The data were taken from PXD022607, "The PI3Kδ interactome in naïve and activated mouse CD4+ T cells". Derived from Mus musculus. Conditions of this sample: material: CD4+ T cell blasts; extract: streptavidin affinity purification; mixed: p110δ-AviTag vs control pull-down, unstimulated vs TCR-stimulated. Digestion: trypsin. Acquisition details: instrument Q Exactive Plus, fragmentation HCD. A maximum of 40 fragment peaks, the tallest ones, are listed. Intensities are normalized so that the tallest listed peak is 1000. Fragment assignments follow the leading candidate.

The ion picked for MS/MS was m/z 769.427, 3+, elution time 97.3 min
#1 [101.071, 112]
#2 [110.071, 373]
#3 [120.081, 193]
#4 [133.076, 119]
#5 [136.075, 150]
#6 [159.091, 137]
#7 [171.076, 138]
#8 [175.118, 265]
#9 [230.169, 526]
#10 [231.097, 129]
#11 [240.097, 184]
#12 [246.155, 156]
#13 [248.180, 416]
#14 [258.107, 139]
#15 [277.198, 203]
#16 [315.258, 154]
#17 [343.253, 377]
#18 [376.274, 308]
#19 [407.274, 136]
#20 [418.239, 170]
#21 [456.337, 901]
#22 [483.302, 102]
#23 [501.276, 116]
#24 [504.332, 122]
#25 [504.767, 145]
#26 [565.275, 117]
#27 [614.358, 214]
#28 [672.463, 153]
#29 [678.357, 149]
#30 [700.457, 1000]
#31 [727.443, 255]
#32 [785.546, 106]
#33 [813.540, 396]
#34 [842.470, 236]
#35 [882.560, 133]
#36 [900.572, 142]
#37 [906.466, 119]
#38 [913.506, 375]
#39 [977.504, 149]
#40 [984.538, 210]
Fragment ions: 101.071 -> Q immonium, 120.081 -> F immonium, 175.118 -> y1, 230.169 -> cleaved tag, 231.097 -> int(TE), 240.097 -> int(EQ-H2O), 246.155 -> y2, 258.107 -> int(EQ), 315.258 -> a1, 343.253 -> b1, 418.239 -> y4, 456.337 -> b2, 501.276 -> y5-CH4SO, 565.275 -> y5, 614.358 -> y6-CH4SO, 672.463 -> a4, 678.357 -> y6, 700.457 -> b4, 727.443 -> y7-CH4SO, 785.546 -> a5, 813.540 -> b5, 842.470 -> y8-CH4SO, 882.560 -> b6-H2O, 900.572 -> b6, 906.466 -> y8, 913.506 -> y9-CH4SO, 977.504 -> y9, 984.538 -> y10-CH4SO
Call: (tmt)-ILPFLSTEQAADILM(ox)ATAR, high, 90%
Modifications: a TMT 6/10/11-plex tag on the N-terminus and oxidation on M15 | Formula: C100[13C]4H173N24[15N]O31S | Calculated monoisotopic mass: 2305.2555 Da | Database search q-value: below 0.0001 | From protein: Protein PAT1 homolog 1 (Patl1, Q3TC46) | Protein positions: 600-618 | Measured neutral mass: 2305.259 Da